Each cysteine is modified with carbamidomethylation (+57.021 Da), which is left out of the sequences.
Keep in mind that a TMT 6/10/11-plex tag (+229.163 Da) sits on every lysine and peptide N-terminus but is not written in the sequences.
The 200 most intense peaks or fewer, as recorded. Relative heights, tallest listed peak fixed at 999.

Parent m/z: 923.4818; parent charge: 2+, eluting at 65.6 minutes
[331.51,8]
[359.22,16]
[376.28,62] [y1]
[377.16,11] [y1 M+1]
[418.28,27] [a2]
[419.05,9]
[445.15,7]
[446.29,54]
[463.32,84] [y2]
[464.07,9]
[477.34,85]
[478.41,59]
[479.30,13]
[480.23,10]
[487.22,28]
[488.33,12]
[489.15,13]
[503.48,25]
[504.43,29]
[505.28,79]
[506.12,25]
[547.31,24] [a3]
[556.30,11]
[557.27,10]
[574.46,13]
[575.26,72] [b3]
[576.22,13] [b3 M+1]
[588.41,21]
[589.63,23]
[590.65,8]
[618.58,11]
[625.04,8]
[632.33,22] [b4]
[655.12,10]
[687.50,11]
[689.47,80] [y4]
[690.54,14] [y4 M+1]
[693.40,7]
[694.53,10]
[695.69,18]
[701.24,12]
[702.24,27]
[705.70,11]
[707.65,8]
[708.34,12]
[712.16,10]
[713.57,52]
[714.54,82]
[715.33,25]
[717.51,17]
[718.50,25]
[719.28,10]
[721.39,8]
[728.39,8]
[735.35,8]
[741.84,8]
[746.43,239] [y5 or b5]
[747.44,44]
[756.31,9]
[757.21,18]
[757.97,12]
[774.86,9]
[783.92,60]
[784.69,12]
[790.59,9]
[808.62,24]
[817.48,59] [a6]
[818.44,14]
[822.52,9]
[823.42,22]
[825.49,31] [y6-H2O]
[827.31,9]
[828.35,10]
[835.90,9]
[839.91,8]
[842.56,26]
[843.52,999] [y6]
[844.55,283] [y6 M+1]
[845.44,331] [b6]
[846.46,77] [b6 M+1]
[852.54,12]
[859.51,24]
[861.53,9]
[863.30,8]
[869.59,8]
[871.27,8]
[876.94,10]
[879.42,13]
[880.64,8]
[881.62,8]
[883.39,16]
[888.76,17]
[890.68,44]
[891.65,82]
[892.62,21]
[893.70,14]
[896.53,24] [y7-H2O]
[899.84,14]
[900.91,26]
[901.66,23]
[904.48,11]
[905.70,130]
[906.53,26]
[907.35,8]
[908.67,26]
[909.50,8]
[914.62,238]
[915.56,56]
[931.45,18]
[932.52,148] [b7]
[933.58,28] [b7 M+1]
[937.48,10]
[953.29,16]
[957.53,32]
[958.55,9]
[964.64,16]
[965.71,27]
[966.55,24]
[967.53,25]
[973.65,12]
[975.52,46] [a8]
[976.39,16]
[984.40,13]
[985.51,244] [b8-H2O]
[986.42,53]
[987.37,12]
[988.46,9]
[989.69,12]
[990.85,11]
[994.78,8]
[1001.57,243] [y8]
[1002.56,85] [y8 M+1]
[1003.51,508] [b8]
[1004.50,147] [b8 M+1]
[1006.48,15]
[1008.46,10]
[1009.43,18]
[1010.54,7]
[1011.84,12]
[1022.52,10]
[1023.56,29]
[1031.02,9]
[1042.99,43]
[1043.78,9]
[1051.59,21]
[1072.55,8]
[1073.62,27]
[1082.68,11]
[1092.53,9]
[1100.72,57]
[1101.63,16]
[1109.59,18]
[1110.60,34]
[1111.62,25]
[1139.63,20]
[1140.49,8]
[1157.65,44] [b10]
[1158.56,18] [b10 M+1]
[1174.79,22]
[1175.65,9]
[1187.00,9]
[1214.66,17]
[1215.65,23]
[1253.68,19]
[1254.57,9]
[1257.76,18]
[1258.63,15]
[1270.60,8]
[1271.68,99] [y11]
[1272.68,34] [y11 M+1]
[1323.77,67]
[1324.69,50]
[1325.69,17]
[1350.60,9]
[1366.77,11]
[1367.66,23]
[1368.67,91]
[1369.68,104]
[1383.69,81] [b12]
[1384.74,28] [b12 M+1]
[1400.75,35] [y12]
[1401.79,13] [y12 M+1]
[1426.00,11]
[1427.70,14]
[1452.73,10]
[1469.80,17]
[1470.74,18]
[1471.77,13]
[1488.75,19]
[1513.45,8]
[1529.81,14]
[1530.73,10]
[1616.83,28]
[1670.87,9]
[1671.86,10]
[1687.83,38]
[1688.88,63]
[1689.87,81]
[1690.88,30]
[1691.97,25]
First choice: SEEGNVSAPGPESK (0.99)
Molecular formula: C72[13C]8H130N18[15N]2O29; Mass error: -1.7 ppm; Backbone bonds with an ion: 9 of 13; From protein: Histone-lysine N-methyltransferase 2A (KMT2A, Q03164); Protein positions: 1271-1284; Organism: Homo sapiens; Precursor neutral mass: 1844.949 Da

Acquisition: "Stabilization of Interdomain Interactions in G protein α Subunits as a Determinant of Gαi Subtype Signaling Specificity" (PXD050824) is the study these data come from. Derived from Homo sapiens. Proximity-labeling proteomics compared the interaction partners of the closely related G protein subunits Gαi1 and Gαi2 to explain why Gαi1 engages targets such as PDZ-RhoGEF more strongly. Labeled proteins were digested on bead, multiplexed with TMT 11-plex and fractionated, so each run mixes all conditions. The digesting enzyme was trypsin. Instrument: Orbitrap Fusion; fragmentation: CID. Fragment masses are of low resolution, good to about 0.5 m/z.